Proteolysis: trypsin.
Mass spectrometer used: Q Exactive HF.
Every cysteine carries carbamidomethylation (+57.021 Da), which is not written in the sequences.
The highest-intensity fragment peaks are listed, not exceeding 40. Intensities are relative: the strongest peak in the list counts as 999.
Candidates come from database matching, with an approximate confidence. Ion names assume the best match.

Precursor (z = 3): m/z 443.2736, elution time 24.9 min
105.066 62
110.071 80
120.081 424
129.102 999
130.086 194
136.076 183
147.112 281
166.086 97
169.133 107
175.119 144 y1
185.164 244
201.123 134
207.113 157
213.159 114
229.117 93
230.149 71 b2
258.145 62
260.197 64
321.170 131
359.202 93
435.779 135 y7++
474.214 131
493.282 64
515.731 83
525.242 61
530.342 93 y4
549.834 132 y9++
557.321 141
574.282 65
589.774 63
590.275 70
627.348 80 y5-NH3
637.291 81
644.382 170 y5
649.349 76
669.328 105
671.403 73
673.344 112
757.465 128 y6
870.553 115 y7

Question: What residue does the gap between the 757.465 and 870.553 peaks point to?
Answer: Gap of 113.088 observed, consistent with residue mass 113.084 for leucine or isoleucine (L/I).

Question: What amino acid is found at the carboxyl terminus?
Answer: Arginine, i.e. R.

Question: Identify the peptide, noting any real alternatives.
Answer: TKEVLLNNIKR [99%]

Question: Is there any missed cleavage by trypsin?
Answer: Yes: after K2 and K10 (2 in all).